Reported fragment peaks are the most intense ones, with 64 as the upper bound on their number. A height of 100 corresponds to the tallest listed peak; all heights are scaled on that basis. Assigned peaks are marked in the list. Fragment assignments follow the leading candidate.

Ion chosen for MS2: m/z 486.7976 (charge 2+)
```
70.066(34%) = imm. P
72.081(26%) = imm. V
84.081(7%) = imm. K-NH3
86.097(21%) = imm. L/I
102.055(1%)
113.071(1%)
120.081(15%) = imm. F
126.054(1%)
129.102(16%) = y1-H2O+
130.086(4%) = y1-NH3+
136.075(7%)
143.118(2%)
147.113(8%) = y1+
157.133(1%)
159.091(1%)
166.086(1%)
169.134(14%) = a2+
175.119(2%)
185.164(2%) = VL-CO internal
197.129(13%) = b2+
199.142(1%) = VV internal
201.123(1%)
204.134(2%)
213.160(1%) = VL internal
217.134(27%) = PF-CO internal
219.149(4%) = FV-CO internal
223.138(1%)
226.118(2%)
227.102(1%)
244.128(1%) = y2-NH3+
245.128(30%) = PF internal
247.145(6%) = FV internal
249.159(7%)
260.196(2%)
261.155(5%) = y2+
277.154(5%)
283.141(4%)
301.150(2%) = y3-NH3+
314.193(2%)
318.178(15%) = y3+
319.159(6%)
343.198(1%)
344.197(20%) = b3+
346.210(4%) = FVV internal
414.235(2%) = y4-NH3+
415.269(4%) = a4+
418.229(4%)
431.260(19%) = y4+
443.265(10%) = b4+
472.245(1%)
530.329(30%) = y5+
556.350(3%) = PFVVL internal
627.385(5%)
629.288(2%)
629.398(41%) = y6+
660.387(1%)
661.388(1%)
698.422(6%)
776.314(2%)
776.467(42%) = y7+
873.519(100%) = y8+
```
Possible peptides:
1. VPFVVLGNK [near certain, 99%]
Chemical formula: C47H77N11O11 | Monoisotopic mass: 971.5804 Da | Explained intensity: 88% | Backbone bonds with an ion: 8 of 8 | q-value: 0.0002 | Protein: Small COPII coat GTPase SAR1 (SMACR_06445, A0A8S8ZFW0) | Position in protein: 122-130 | Protein's organism: Sordaria macrospora | Precursor neutral mass: 971.581 Da | Residues whose order the peaks leave open: none

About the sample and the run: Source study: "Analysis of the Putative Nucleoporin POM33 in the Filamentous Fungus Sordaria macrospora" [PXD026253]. The material is from Sordaria macrospora. enzyme=trypsin. For these measurements the instrument was Q Exactive HF. Fragments with a clear isotope pattern were recalculated as singly charged ions.